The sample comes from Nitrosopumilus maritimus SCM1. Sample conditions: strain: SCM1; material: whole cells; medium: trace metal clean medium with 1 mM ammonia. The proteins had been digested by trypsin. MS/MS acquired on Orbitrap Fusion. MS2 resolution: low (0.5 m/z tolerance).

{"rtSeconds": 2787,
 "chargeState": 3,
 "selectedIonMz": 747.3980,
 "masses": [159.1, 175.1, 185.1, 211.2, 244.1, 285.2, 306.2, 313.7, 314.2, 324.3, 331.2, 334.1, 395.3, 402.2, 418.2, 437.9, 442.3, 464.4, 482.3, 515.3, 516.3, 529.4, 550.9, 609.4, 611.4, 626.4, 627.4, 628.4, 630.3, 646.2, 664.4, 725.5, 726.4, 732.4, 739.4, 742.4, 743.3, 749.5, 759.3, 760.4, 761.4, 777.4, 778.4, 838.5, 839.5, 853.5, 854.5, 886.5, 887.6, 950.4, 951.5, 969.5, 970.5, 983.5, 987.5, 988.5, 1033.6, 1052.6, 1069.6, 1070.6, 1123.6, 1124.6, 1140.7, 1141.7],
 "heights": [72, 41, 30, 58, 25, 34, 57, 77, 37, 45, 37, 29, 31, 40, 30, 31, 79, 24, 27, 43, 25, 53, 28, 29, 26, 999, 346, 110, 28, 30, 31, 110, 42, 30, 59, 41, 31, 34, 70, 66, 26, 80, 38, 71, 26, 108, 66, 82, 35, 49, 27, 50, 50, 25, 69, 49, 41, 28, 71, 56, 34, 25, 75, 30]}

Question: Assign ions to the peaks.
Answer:
* 175.1 = y1
* 442.3 = y4
* 529.4 = y5
* 626.4 = y6
* 739.4 = y7
* 853.5 = y8
* 1069.6 = y10
* 1140.7 = y11
* 732.4 = y14^2+
* 334.1 = b2
* 664.4 = b5
* 777.4 = b6
* 987.5 = b8
* 1033.6 = b19^2+
* 759.3 = b6-H2O
* 969.5 = b8-H2O
* 306.2 = a2
* 778.4 = b6 isotope
* 854.5 = y8 isotope
* 988.5 = b8 isotope
* 1070.6 = y10 isotope
* 1141.7 = y11 isotope

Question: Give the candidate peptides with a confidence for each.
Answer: WFENSIPLIASENIPSPAVR
Conf.: 99%
Other contenders: nothing close